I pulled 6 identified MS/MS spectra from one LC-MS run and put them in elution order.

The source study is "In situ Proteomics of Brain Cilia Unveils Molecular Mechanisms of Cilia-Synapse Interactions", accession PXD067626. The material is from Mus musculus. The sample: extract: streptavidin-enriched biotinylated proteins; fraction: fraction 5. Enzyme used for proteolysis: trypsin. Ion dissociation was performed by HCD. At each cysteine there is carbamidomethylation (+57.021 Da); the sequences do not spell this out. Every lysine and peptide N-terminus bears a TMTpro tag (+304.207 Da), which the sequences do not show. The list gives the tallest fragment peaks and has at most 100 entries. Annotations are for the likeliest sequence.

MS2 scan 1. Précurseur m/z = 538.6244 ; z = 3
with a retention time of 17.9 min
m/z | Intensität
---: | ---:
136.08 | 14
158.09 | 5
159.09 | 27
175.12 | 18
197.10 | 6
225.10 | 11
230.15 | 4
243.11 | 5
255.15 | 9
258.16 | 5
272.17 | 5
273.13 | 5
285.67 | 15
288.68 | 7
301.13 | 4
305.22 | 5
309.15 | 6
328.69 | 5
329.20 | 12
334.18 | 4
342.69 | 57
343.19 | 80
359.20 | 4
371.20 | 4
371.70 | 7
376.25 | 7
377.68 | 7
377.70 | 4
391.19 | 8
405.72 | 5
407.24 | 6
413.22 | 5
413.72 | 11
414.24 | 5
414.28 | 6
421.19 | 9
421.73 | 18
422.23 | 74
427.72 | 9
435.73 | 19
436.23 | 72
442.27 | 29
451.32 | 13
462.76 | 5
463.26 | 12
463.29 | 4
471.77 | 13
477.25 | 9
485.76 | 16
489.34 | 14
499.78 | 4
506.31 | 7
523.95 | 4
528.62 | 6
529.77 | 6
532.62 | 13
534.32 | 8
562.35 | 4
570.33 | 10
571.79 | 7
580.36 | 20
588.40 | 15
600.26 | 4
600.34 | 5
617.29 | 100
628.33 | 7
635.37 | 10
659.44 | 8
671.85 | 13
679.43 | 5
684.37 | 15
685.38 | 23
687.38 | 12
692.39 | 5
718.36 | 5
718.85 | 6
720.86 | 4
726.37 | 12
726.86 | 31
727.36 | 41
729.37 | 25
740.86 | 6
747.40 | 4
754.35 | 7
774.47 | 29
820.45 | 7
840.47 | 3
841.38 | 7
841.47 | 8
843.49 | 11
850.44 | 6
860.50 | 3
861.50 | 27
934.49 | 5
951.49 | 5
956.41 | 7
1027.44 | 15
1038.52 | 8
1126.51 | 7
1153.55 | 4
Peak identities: 175.12 y1 +R, 272.17 y2 +P, 359.20 y3 +S, 600.34 y5 +QL, 687.38 y6 +S, 850.44 y7 +Y, 951.49 y8 +T, 1038.52 y9 +S, 1153.55 y10 +D, 288.68 b2++ +RD, 571.79 b7++, 628.33 b8++ +L, 671.85 b9++ +S, 158.09 y1-NH3, 255.15 y2-NH3, 747.40 b4-NH3, 532.62 precursor-H2O+++, 136.08 imm(Y), 305.22 intact tag
Hits:
#1 RDSTYSQLSPR [strong]

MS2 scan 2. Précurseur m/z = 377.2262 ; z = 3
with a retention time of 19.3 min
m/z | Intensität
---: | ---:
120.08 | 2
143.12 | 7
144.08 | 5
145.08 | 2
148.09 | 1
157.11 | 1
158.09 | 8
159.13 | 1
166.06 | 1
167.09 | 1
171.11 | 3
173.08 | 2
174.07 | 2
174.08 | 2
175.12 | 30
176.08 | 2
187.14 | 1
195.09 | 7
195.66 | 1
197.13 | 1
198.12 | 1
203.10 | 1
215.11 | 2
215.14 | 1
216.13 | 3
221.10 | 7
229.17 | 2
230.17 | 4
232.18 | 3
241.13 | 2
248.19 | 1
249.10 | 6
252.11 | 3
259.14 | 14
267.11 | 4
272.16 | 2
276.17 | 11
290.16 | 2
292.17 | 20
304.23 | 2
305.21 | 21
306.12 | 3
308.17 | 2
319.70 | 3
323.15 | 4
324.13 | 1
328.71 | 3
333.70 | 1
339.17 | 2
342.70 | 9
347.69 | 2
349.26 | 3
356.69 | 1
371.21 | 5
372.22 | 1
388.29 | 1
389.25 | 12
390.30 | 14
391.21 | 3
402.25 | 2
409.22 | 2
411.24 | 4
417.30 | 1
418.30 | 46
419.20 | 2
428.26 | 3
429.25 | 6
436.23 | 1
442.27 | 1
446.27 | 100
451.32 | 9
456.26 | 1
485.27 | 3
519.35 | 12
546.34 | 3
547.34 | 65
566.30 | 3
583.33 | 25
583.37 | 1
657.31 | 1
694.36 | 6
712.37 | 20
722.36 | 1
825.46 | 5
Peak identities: 175.12 y1 +R, 276.17 y2 +T, 389.25 y3 +L, 446.27 y4 +G, 583.33 y5 +H, 292.17 y5++, 712.37 y6 +E, 356.69 y6++, 418.30 b1 +L, 547.34 b2 +E, 342.70 b3++ +H, 371.21 b4++ +G, 157.11 y1-H2O, 158.09 y1-NH3, 259.14 y2-NH3, 372.22 y3-NH3, 428.26 y4-H2O, 429.25 y4-NH3, 566.30 y5-NH3, 694.36 y6-H2O, 347.69 y6-H2O++, 333.70 b3-H2O++, 390.30 a1, 519.35 a2, 143.12 int(GL-CO), 167.09 int(HG-CO), 171.11 int(GL), 187.14 int(LT-CO), 195.09 int(HG), 197.13 int(LT-H2O), 215.14 int(LT), 249.10 int(EH-H2O), 267.11 int(EH), 272.16 int(GLT), 306.12 int(EHG-H2O), 308.17 int(HGL), 324.13 int(EHG), 409.22 int(HGLT), 305.21 intact tag
Hits:
#1 LEHGLTR [very strong]

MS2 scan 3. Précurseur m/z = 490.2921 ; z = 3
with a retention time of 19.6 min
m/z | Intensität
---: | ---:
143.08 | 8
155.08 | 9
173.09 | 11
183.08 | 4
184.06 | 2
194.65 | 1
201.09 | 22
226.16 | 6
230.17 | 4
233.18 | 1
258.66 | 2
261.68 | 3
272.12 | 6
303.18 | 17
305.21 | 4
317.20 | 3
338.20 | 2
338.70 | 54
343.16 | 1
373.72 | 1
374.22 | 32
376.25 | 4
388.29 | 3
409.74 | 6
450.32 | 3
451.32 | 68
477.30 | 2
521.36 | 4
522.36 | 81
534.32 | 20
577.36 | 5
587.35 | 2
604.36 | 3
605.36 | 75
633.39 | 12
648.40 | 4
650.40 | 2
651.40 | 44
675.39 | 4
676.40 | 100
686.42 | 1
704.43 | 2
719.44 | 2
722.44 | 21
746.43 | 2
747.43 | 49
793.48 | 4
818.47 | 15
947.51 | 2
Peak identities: 451.32 y1 +K, 226.16 y1++, 522.36 y2 +A, 261.68 y2++, 651.40 y3 +E, 722.44 y4 +A, 793.48 y5 +A, 376.25 b1 +A, 477.30 b2 +T, 534.32 b3 +G, 605.36 b4 +A, 676.40 b5 +A, 747.43 b6 +A, 818.47 b7 +A, 947.51 b8 +E, 633.39 y3-H2O, 317.20 y3-H2O++, 704.43 y4-H2O, 587.35 b4-H2O, 577.36 a4, 648.40 a5, 719.44 a6, 143.08 int(AA), 173.09 int(AE-CO), 183.08 int(AE-H2O), 201.09 int(AE), 272.12 int(AAE), 343.16 int(AAAE), 305.21 intact tag
Hits:
#1 ATGAAAAEAK [very strong]

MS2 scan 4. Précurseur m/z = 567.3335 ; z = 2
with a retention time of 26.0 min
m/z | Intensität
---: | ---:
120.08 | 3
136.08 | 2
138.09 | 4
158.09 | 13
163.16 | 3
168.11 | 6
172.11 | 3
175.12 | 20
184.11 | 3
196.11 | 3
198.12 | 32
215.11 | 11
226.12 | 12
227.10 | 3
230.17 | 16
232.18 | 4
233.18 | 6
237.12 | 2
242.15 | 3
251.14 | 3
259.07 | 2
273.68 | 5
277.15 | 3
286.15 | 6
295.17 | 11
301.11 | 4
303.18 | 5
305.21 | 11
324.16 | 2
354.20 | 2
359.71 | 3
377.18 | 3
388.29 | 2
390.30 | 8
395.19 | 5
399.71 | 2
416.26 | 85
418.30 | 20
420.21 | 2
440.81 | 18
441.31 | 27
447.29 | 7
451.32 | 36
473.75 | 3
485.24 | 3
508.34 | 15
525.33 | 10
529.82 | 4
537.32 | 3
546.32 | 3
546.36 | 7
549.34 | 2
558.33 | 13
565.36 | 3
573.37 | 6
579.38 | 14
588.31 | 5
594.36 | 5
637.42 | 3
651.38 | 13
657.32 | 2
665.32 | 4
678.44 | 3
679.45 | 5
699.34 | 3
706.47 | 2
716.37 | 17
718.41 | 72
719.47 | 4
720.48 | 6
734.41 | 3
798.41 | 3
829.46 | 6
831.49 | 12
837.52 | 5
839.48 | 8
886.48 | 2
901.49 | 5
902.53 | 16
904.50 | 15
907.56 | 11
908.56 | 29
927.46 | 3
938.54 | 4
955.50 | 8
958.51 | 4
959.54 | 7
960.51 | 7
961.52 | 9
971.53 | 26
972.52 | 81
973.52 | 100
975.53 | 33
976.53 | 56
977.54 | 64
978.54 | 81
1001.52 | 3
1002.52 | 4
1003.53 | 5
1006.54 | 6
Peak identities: 175.12 y1 +R, 303.18 y3 +AG, 416.26 y4 +L, 588.31 y6 +GD, 716.37 y7 +Q, 418.30 b1 +I, 546.36 b2 +Q, 718.41 b4 +GD, 831.49 b5 +L, 902.53 b6 +A, 959.54 b7 +G, 158.09 y1-NH3, 215.11 y2-NH3, 286.15 y3-NH3, 699.34 y7-NH3, 390.30 a1, 558.33 precursor-H2O++, 242.15 int(LAG), 301.11 int(QGD), 305.21 intact tag
Hits:
#1 IQGDLAGR [very strong]

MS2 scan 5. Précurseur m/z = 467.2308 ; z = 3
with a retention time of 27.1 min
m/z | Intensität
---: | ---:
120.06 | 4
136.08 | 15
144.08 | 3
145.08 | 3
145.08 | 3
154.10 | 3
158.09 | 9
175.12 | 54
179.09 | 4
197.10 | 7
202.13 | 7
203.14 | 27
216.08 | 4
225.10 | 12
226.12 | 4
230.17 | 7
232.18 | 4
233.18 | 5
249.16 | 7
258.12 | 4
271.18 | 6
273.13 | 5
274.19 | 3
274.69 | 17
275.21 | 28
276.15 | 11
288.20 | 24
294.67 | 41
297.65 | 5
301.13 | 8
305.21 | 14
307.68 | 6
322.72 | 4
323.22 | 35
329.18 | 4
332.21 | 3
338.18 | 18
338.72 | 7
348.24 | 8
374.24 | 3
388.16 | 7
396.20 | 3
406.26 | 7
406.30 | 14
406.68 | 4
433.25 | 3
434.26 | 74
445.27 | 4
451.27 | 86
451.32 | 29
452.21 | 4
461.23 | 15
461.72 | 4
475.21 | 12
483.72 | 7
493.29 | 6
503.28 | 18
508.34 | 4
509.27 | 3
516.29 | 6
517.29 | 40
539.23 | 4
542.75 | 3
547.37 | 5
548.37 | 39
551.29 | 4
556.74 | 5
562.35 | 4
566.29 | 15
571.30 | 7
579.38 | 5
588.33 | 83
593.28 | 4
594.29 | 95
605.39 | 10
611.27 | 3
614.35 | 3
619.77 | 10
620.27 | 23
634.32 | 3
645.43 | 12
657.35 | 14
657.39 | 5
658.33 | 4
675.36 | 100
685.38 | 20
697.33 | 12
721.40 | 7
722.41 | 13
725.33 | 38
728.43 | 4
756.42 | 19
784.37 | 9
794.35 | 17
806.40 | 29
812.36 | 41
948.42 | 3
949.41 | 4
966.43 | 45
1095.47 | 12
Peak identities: 175.12 y1 +R, 288.20 y2 +L, 451.27 y3 +Y, 588.33 y4 +H, 294.67 y4++, 675.36 y5 +S, 338.18 y5++, 806.40 y6 +M, 966.43 y7 +C, 483.72 y7++, 434.26 b1 +E, 594.29 b2 +C, 725.33 b3 +M, 812.36 b4 +S, 949.41 b5 +H, 475.21 b5++, 556.74 b6++ +Y, 158.09 y1-NH3, 271.18 y2-NH3, 571.30 y4-NH3, 657.35 y5-H2O, 658.33 y5-NH3, 329.18 y5-H2O++, 948.42 y7-H2O, 794.35 b4-H2O, 406.26 a1, 566.29 a2, 697.33 a3, 784.37 a4, 461.23 precursor-H2O+++, 197.10 int(SH-CO), 225.10 int(SH), 273.13 int(HY-CO), 301.13 int(HY), 388.16 int(SHY), 136.08 imm(Y), 305.21 intact tag
Hits:
#1 ECMSHYLR [very strong]

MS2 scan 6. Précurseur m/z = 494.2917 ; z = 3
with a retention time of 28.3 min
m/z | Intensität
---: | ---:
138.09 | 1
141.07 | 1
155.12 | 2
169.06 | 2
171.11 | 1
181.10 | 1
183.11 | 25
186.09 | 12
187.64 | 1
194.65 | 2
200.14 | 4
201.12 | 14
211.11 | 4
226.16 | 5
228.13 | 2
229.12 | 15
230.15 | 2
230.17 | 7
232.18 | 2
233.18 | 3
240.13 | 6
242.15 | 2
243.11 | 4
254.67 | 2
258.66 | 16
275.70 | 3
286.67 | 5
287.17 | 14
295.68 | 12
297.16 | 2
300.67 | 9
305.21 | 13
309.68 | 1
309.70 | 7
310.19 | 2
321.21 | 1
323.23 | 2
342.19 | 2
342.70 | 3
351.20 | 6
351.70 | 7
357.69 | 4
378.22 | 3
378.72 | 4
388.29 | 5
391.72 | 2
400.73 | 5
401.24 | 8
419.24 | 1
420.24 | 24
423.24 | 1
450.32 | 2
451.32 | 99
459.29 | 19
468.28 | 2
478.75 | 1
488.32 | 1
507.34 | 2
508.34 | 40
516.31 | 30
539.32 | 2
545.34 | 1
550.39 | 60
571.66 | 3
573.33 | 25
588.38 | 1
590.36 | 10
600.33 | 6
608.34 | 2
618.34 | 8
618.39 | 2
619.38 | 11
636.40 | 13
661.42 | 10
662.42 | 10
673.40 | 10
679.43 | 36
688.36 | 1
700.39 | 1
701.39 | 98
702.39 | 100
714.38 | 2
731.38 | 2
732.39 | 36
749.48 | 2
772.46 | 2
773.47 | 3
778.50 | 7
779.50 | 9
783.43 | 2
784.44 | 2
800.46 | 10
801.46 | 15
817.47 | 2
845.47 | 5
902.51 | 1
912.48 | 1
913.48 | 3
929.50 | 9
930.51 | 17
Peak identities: 451.32 y1 +K, 226.16 y1++, 508.34 y2 +G, 254.67 y2++, 636.40 y3 +Q, 749.48 y4 +L, 420.24 b1 +D, 618.34 b3 +PT, 732.39 b4 +N, 845.47 b5 +L, 618.39 y3-H2O, 619.38 y3-NH3, 310.19 y3-NH3++, 600.33 b3-H2O, 714.38 b4-H2O, 817.47 a5, 305.21 intact tag
Hits:
#1 DPTNLQGK [very strong]